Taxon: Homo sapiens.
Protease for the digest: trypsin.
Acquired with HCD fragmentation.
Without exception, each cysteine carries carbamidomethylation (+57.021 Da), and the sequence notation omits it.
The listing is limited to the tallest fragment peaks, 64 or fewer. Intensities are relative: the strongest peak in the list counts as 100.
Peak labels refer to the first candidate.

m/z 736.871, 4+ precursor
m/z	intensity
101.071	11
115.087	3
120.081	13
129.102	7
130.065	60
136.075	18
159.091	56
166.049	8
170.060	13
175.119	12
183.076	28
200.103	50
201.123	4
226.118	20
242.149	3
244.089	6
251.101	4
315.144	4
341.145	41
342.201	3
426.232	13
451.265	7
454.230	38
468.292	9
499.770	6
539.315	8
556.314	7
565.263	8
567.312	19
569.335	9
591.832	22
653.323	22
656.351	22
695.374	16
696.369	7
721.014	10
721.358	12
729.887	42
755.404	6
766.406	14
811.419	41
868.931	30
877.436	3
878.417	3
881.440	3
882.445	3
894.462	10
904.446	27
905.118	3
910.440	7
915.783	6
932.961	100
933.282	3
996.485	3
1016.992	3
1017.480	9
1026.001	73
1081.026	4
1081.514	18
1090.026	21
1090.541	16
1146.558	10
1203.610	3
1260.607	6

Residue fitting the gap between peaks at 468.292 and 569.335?
Difference 101.043, in line with threonine (T) (residue mass 101.048).

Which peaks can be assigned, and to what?
immonium Q at 101.071, immonium F at 120.081, immonium Y at 136.075, immonium W at 159.091, y1 at 175.119, b2-17 at 183.076, b2 at 200.103, int(LS) at 201.123, int(QP) at 226.118, int(IQ) at 242.149, int(QW) at 315.144, int(PQD) at 341.145, int(DLI) at 342.201, y4-17 at 451.265, int(PQDL) at 454.230, y4 at 468.292, y9^2+ at 499.770, y10^2+ at 556.314, int(PQDLI) at 567.312, y5 at 569.335, y11^2+ at 591.832, b6 at 653.323, y12^2+ at 656.351, int(PQDLIQ) at 695.374, y13^2+ at 729.887, y7 at 755.404, b7 at 766.406, y14^2+ at 811.419, y15^2+ at 868.931, b8-17 at 877.436, b8 at 894.462, y16^2+ at 904.446, y24^3+ at 915.783, y17^2+ at 932.961, y18-18^2+ at 1016.992, y18-17^2+ at 1017.480, y18^2+ at 1026.001, y19-18^2+ at 1081.026, y19-17^2+ at 1081.514, y19^2+ at 1090.026, y20^2+ at 1146.558

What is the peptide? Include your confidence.
AQPQDLIQWGADYFEALSRGETPPVR
How sure: high, 99%

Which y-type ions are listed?
y1, y4, y5, y7, y9, y10, y11, y12, y13, y14, y15, y16, y17, y18, y19, y20 and y24.